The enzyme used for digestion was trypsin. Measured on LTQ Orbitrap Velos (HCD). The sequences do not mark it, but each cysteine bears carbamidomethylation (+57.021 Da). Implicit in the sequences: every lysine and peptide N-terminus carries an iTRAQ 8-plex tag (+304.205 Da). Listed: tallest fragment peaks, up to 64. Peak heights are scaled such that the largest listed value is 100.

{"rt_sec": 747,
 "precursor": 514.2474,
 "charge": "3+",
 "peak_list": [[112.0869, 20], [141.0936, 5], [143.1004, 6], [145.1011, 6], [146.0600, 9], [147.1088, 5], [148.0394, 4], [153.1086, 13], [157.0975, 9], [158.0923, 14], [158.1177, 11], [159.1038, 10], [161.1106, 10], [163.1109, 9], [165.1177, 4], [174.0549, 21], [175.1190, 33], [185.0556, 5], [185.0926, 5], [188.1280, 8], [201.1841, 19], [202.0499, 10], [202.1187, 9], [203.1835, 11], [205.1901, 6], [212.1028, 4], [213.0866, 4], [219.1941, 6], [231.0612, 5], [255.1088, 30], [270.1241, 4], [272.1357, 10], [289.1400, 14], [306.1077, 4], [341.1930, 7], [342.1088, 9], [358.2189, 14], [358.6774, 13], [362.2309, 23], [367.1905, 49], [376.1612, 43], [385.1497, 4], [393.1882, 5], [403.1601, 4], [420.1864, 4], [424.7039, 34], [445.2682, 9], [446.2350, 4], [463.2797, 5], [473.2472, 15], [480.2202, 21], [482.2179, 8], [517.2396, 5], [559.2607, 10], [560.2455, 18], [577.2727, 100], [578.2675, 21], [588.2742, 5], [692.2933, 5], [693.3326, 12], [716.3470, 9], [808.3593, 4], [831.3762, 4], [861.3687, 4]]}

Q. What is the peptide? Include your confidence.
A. GTDDDRPSW(diox)R
Posterior probability: 0.90

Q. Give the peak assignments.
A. [(175.1190, "y1"), (393.1882, "y2"), (480.2202, "y3"), (577.2727, "y4"), (289.1400, "y4 2+"), (367.1905, "y5 2+"), (424.7039, "y6 2+"), (482.2179, "y7 2+"), (362.2309, "b1"), (463.2797, "b2"), (693.3326, "b4"), (808.3593, "b5"), (158.0923, "y1-NH3"), (376.1612, "y2-NH3"), (559.2607, "y4-H2O"), (560.2455, "y4-NH3"), (716.3470, "y5-NH3"), (358.6774, "y5-NH3 2+"), (831.3762, "y6-NH3"), (445.2682, "b2-H2O"), (157.0975, "int PS-CO"), (185.0926, "int PS"), (231.0612, "int DD"), (272.1357, "int DR"), (306.1077, "int SW(diox)"), (341.1930, "int RPS"), (385.1497, "int PSW(diox)-H2O"), (403.1601, "int PSW(diox)"), (112.0869, "imm. R-NH3"), (578.2675, "y4 M+1")]

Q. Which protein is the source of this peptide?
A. Eukaryotic translation initiation factor 3 subunit A (Eif3a, Q1JU68, Rattus norvegicus), residues 981 to 990.

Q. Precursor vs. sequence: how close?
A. The calculated m/z is 514.2480, so the error is -1.1 ppm.

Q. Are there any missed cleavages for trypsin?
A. Count: 0.

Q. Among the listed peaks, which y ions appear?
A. y1, y2, y3, y4, y5, y6 and y7.